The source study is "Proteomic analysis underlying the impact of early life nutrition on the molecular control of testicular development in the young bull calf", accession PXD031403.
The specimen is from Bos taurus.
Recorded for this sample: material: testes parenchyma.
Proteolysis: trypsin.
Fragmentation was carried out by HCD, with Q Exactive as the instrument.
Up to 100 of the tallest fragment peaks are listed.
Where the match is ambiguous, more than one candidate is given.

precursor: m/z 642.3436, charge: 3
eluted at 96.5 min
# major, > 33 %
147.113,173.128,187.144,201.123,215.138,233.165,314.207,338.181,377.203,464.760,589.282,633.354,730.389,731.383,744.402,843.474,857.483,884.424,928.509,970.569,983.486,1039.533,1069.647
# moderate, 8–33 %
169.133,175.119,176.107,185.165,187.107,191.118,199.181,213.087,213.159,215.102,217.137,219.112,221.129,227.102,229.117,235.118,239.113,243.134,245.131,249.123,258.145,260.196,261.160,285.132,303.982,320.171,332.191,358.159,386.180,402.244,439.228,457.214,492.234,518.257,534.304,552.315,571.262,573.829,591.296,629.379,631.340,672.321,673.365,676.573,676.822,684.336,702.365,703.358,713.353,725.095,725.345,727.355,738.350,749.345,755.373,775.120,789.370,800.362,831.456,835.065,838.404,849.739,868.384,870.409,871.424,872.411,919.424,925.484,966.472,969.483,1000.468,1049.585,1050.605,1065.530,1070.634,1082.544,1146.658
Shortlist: {"LPDMLNAEVVLGNVQNAK": "98%"}
PTMs: none; Elemental formula: C83H141N23O27S; Precursor error: +0.1 ppm; Matched intensity: 18%; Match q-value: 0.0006; Source protein: U5 small nuclear ribonucleoprotein 200 kDa helicase (SNRNP200, E1BH78); Order not fixed by the main ion series: L1-M4, L5-N6, N13-Q15, N16-A17
Interpreted peaks: 147.113 -> y1, 201.123 -> y2-NH3, 332.191 -> y3, 457.214 -> b4, 673.365 -> y6, 684.336 -> b6, 713.353 -> y7-NH3, 730.389 -> y7, 738.350 -> b7-NH3, 755.373 -> b7, 843.474 -> y8, 884.424 -> b8, 966.472 -> b9-NH3, 983.486 -> b9, 1065.530 -> b10-NH3, 1082.544 -> b10
Probable co-eluting peptide: TLVLLDNLNLR (2+, m/z 642.39): 175.119 -> y1, 215.138 -> b2, 314.207 -> b3, 402.244 -> y3, 744.402 -> y6, 857.483 -> y7, 970.569 -> y8